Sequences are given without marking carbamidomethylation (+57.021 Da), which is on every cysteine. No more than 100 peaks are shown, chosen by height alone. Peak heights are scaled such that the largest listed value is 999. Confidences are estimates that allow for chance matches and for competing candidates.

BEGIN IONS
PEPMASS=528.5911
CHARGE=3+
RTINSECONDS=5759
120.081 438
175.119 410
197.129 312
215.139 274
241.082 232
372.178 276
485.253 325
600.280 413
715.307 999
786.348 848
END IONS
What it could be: {"ELEELALADDYFR": "firm, 99%"}
Mods: none
Molecular formula: C71H106N16O25
Matched intensity: 88%
Backbone bonds with an ion: 6 of 12
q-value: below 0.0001
Precursor neutral mass: 1582.751 Da
Marked peaks:
- immonium F, 120.081
- y1+, 175.119
- a2+, 215.139
- b3+, 372.178
- y3+, 485.253
- y4+, 600.280
- y5+, 715.307
- y6+, 786.348

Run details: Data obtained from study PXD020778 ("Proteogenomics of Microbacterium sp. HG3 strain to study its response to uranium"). The sample was sourced from Microbacterium sp. Sample details: strain: HG3. For digestion, trypsin was used. The mass spectrometer was Q Exactive HF.